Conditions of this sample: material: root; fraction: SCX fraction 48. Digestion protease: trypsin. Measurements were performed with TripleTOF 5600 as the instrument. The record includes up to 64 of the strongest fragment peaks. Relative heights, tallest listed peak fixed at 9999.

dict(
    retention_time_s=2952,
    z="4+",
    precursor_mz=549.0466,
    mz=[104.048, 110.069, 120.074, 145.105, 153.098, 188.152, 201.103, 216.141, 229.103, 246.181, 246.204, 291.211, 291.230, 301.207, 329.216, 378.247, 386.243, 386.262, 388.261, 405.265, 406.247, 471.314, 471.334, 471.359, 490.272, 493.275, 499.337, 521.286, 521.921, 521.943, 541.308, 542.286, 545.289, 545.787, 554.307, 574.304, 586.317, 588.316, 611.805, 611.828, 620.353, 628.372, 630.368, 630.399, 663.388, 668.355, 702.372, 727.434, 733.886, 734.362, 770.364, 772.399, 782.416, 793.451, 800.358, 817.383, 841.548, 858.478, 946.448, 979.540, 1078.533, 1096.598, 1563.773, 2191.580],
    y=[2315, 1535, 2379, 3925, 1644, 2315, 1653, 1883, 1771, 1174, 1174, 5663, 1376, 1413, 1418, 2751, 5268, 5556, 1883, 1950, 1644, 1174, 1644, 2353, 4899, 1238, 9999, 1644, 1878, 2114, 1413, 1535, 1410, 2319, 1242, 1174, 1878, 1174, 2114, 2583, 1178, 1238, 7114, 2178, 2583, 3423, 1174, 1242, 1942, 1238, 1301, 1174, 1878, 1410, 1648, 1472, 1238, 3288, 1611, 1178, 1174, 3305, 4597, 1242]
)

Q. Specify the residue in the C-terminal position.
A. K (lysine).

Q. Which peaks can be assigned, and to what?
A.
291.211 y_1
406.247 y_2
793.451 y_4
979.540 y_6
490.272 y_6^2
554.307 y_7^2
611.805 y_8^2
668.355 y_9^2
733.886 y_10^2
1563.773 y_11
782.416 y_11^2
521.943 y_11^3
499.337 b_4
630.368 b_5
727.434 b_6
858.478 b_7
545.289 y_7-H2O^2
545.787 y_7-NH3^2
188.152 a_1
229.103 internal MP

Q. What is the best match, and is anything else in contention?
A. [iTRAQ4plex]-AIGLMPMIDQGEK[iTRAQ4plex]DDK[iTRAQ4plex], 0.99